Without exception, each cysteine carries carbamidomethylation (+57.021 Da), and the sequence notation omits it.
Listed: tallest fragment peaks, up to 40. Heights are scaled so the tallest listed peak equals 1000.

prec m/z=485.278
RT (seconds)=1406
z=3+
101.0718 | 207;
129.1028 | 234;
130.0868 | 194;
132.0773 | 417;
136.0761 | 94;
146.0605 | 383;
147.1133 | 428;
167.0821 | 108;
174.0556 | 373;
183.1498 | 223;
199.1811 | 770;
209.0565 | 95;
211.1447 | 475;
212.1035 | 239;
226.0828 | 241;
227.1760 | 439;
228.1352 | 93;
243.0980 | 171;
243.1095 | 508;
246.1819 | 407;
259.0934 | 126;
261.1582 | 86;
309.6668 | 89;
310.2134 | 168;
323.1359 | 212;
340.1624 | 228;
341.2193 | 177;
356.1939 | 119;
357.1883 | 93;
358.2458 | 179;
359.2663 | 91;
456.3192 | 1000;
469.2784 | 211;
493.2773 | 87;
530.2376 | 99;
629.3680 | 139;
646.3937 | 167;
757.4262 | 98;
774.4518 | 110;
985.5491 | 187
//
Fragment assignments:
147.1133  y1+ +K
246.1819  y2+ +V
359.2663  y3+ +L
456.3192  y4+ +P
646.3937  y5+ +W[+3.9949]
774.4518  y6+ +Q
985.5491  y8+ +PN
493.2773  y8++
227.1760  b2+ +LL
341.2193  b3+ +N
469.2784  b4+ +Q
129.1028  y1-H2O+
130.0868  y1-NH3+
629.3680  y5-NH3+
757.4262  y6-NH3+
199.1811  a2+
183.1498  int. PL-CO
211.1447  int. PL
212.1035  int. PN
228.1352  int. LN
243.1095  int. NQ
310.2134  int. PLV
340.1624  int. NQP
356.1939  int. LNQ
530.2376  int. PNQW[+3.9949]
101.0718  immonium Q
Peptide: LLNQPNQW[+3.9949]PLVK [90%]
Formula: C67H108N18O18
Calculated monoisotopic mass: 1452.8089 Da
Intensity explained: 73%
Cleavages seen: 9 of 11
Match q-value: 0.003
Measured neutral mass: 1452.812 Da
Residues whose order the peaks leave open: P5-N6

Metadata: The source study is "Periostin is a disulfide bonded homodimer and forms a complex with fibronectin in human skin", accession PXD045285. Material from Homo sapiens was analysed. Sample details: material: pulmonary fibroblasts; fraction: gel band 7; extract: silver-stained gel band, in-gel tryptic digest. Digest: trypsin. Fragmentation: HCD; instrument: Orbitrap Eclipse.